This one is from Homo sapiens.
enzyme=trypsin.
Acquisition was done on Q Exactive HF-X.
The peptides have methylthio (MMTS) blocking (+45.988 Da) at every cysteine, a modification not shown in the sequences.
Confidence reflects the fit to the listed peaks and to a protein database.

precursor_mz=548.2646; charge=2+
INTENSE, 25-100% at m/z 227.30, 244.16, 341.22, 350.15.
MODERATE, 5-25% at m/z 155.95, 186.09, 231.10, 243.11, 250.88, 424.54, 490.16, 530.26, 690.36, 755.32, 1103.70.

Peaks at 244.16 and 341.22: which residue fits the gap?
Subtraction gives 97.06, which matches the residue mass of proline (P) (97.05).

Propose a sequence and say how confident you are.
1. GQGYPHDPPK (99%)

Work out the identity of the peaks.
* 186.09 = b2
* 243.11 = b3
* 244.16 = y2
* 341.22 = y3
* 350.15 = int PHD
* 690.36 = y6
* 755.32 = b7

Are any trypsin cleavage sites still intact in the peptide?
None were missed.

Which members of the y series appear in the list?
y2, y3 and y6.